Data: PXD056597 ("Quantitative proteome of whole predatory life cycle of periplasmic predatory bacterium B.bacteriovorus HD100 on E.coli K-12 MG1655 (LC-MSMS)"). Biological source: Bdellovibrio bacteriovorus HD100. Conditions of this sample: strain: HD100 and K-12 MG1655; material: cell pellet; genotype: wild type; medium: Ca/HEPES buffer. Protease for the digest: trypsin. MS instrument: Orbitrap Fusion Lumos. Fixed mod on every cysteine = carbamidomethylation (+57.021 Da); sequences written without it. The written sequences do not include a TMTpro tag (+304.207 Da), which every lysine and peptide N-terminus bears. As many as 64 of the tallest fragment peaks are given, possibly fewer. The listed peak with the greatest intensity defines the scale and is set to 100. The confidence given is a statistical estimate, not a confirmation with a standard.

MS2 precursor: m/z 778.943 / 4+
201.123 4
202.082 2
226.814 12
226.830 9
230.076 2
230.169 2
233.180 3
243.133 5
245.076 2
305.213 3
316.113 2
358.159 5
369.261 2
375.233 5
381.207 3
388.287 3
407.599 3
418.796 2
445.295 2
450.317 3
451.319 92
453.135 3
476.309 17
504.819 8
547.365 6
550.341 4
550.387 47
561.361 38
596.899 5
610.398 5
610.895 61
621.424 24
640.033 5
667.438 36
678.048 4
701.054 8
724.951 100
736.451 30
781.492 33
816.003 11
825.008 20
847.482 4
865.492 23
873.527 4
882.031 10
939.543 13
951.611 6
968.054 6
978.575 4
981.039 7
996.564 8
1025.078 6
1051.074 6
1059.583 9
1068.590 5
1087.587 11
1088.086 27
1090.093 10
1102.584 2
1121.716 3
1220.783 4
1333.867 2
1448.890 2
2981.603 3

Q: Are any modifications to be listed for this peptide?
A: No modifications to list.

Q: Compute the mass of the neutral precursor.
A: It comes to 3111.743 Da, via (m/z − 1.00728) × 4.

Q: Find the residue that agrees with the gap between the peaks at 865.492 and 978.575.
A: Observed difference: 113.083. Matching residue: leucine or isoleucine (L/I). Residue mass: 113.084.

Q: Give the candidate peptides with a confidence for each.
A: {"KVDGLVLDLSNNGGGSLEDAVK": "90%"}

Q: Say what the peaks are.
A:
451.319 → y1
550.387 → y2
621.424 → y3
736.451 → y4
865.492 → y5
978.575 → y6
369.261 → b1²⁺
418.796 → b2²⁺
951.611 → b3
476.309 → b3²⁺
504.819 → b4²⁺
1121.716 → b5
561.361 → b5²⁺
1220.783 → b6
610.895 → b6²⁺
1333.867 → b7
667.438 → b7²⁺
1448.890 → b8
724.951 → b8²⁺
781.492 → b9²⁺
825.008 → b10²⁺
882.031 → b11²⁺
847.482 → y5-H2O
816.003 → b10-H2O²⁺
1059.583 → b16-NH3²⁺
201.123 → int(LS)
202.082 → int(SN)
243.133 → int(LE)
245.076 → int(ED)
316.113 → int(EDA)
358.159 → int(LED)
305.213 → intact tag

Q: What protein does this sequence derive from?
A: Tail-specific protease (prc, Q6MP94), residues 387 to 408.

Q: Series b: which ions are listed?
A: b1, b2, b3, b4, b5, b6, b7, b8, b9, b10 and b11.